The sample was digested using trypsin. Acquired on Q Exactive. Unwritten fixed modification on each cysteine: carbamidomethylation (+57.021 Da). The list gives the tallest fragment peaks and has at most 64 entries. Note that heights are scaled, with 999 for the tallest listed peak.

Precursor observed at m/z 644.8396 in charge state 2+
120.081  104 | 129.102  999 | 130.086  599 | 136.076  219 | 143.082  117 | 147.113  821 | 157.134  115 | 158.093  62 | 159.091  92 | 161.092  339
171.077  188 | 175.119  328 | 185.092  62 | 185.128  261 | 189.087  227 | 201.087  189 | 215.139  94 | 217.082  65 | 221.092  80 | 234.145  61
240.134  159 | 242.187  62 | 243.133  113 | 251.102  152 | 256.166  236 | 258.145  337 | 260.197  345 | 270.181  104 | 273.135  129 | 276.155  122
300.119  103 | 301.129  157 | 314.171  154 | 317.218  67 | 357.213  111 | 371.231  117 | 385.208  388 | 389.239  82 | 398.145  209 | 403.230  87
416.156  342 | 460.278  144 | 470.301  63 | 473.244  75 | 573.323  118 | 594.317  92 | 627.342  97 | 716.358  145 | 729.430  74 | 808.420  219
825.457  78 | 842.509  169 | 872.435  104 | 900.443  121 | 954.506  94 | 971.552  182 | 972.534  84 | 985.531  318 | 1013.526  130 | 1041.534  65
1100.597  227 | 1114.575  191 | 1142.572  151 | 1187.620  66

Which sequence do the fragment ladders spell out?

The precursor m/z of 644.8396 at charge 2+ translates to a neutral mass of 1287.665 Da.

Reading the y ions from the C-terminus, with water plus a proton (19.018) as the start:
y1 147.113: +128.095 = K
y2 276.155: +129.042 = E
y3 389.239: +113.084 = L/I
y5 573.323: +184.084 = possibly P + S (order not shown)
y6 729.430: +156.107 = R
y7 842.509: +113.079 = L/I
y8 971.552: +129.043 = E
y9 1100.597: +129.045 = E
y10 1187.620: +87.023 = S
Remainder from the last y ion to MH+: 101.05 = T

b ladder, read from the N-terminal end, beginning with a proton (1.007):
b2 189.087: +188.080 = possibly G + M, or S + T (order not shown)
b? 716.358: +527.271 = a gap, left open
b? 900.443: +184.085 = possibly P + S (order not shown)
b? 1013.526: +113.083 = L/I
b? 1142.572: +129.046 = E
MH+ less water exceeds the last b ion by 128.09, corresponding to K

These steps get as far as TSEELR(184.085 Da)LEK, leaving the gaps open. L stands for leucine or isoleucine, which have the same mass.

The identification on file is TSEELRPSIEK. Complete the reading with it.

Gap 184.085 -> PS (184.085)
Total: 1287.667 Da calculated, 1287.665 Da from the precursor.

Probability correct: 0.99
Matched peaks: y1-H2O (129.10); y1-NH3 (130.09); y1 (147.11); a2 (161.09); b2-H2O (171.08); b2 (189.09); y2-H2O (258.15); y2 (276.16); b3-H2O (300.12); y3-H2O (371.23); y3 (389.24); y5 (573.32); y10(2+) (594.32); b6 (716.36); y6 (729.43); y7 (842.51); b8 (900.44); y8 (971.55); a9 (985.53); b9 (1013.53); y9 (1100.60); a10 (1114.58); b10 (1142.57); y10 (1187.62)